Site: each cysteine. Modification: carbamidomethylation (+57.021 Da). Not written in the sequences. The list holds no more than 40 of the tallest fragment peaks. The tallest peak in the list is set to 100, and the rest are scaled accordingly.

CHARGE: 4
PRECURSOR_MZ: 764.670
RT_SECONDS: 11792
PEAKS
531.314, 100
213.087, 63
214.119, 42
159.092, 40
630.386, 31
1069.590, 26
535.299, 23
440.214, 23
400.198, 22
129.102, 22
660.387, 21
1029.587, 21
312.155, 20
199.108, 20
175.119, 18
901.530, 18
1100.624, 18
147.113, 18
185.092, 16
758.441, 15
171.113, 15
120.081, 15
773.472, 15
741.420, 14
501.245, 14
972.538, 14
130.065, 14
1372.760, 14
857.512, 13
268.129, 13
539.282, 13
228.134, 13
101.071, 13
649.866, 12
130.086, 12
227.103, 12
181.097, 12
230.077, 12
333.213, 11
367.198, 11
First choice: VNWTPEINKEHLLQGLLPDVQVPTSVK selected as M+1
How sure: 75%
Lower-ranked matches: VNWTPEIN(+0.98)KEHLLQGLLPDVQVPTSVK (prob. 10%)
Protein: Structural maintenance of chromosomes flexible hinge domain-containing protein 1 (SMCHD1, A6NHR9)
Protein positions: 1093-1119
Assignments (top candidate):
| m/z | ion |
|---|---|
| 101.071 | immonium Q |
| 129.102 | y1-18 |
| 130.086 | y1-17 |
| 147.113 | y1 |
| 159.092 | immonium W |
| 171.113 | internal-GL |
| 181.097 | internal-TP-18 |
| 185.092 | internal-PD-28 |
| 199.108 | internal-TP |
| 213.087 | internal-PD |
| 214.119 | b2 |
| 227.103 | internal-PE |
| 228.134 | internal-IN |
| 312.155 | internal-PDV |
| 333.213 | y3 |
| 400.198 | b3 |
| 440.214 | internal-PDVQ |
| 501.245 | b4 |
| 531.314 | y5 |
| 535.299 | y10(2+) |
| 539.282 | internal-PDVQV |
| 630.386 | y6 |
| 741.420 | y7-17 |
| 758.441 | y7 |
| 857.512 | y8 |
| 972.538 | y9 |
| 1069.590 | y10 |

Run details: Sample source (organism): Homo sapiens. Conditions of this sample: material: peripheral blood mononuclear cells; treatment: inflammatory stimulation plus dexamethasone; extract: nuclear proteins; method: Q Exactive LC-MS/MS. The enzyme used for digestion was trypsin. Note that fragmentation was by HCD.